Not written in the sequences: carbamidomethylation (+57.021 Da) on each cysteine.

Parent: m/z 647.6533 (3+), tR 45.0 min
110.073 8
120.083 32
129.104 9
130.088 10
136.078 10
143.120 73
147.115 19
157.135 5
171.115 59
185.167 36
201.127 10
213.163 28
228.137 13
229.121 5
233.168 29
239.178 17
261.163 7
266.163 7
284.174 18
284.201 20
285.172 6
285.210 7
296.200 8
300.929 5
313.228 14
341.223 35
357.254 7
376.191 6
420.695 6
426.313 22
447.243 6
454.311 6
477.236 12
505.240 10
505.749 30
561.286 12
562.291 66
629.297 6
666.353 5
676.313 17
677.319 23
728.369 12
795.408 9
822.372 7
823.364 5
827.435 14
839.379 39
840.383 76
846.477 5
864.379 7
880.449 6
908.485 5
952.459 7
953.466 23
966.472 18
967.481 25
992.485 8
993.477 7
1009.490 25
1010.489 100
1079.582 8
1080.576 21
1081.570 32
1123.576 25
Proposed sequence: FIDLNEDGEIEGDHPIK, 90%
Modified residues: none
Elemental formula: C85H129N21O31
Mass error: +11.2 ppm
Cleavages seen: 5 of 16
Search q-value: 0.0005
Protein: Peptide chain release factor 3 (prfC, A0AAW8RD21)
Residues: 202-218
Organism: Carnobacterium divergens
Neutral mass: 1939.938 Da
Assigned peaks: {"110.07": "H immonium", "120.08": "F immonium", "129.10": "y1-H2O", "130.09": "y1-NH3", "147.12": "y1", "233.17": "a2", "261.16": "b2", "357.25": "y3", "376.19": "b3", "795.41": "y7"}
Likely interfering peptide: GLLGLYDNYHK, 2+, precursor 646.84. Ions: b2 171.12, y2 284.17, b3 284.20, b4 341.22, y3 447.24, b5 454.31, y4 561.29, y5 676.31, y6 839.38, y7 952.46, y8 1009.49

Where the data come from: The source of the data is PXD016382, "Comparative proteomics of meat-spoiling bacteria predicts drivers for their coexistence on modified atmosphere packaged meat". Recorded for this sample: material: bacterial cells; medium: meat simulation medium; time: exponential growth phase. Protease for the digest: trypsin. For these measurements the instrument was Q Exactive HF-X and fragmentation was done by HCD.